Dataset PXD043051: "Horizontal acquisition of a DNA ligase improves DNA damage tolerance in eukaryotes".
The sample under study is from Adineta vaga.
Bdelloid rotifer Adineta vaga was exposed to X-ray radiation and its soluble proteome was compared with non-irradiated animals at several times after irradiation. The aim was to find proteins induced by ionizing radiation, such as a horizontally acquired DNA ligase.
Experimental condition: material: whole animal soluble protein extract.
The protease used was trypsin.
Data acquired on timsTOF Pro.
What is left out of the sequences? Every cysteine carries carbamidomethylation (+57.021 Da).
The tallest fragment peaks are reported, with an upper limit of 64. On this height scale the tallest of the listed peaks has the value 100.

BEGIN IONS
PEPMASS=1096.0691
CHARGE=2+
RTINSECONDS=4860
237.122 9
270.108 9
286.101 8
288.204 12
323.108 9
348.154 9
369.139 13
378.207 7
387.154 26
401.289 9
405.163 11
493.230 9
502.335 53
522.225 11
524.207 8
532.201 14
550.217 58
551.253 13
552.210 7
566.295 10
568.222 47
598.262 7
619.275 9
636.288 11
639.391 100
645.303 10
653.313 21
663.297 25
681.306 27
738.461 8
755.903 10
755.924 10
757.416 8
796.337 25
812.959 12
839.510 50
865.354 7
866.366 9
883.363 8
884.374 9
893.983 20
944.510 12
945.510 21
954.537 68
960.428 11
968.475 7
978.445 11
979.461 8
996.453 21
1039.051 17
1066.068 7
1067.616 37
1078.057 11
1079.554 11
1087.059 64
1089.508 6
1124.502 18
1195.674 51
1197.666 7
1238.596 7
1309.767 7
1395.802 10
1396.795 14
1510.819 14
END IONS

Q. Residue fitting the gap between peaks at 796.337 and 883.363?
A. The gap amounts to 87.026; the matching residue is serine (S) at residue mass 87.032.

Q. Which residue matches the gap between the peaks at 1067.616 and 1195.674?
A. The interval measures 128.058 and matches glutamine (Q), residue mass 128.059.

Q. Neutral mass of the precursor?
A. 2190.124 Da, from (m/z − 1.00728) × 2.

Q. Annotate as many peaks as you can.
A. 288.20 y2 +LR, 401.29 y3 +I, 502.34 y4 +T, 639.39 y5 +H, 738.46 y6 +V, 839.51 y7 +T, 954.54 y8 +D, 1067.62 y9 +L, 1195.67 y10 +Q, 1395.80 y12 +SL, 1510.82 y13 +D, 755.92 y13(2+), 893.98 y15(2+) +YI, 944.51 y16(2+) +T, 405.16 b4, 568.22 b5 +Y, 681.31 b6 +I, 796.34 b7 +D, 883.36 b8 +S, 996.45 b9 +L, 1124.50 b10 +Q, 286.10 b3-H2O, 387.15 b4-H2O, 550.22 b5-H2O, 663.30 b6-H2O, 865.35 b8-H2O, 978.45 b9-H2O, 653.31 a6, 1087.06 prec-H2O(2+), 493.23 int. TYID, 884.37 b8 13C, 1396.80 y12 13C

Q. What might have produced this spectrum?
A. DSTTYIDSLQLDTVHTILR, secure, 99%

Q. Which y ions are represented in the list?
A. y2, y3, y4, y5, y6, y7, y8, y9, y10, y12, y13, y15 and y16.

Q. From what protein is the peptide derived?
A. Saccharopine dehydrogenase (NAD(+), L-glutamate-forming) (XAT740_LOCUS5019, A0A813VHY5, Adineta ricciae), residues 708 to 726 (not unique: other genes encoding it, 7).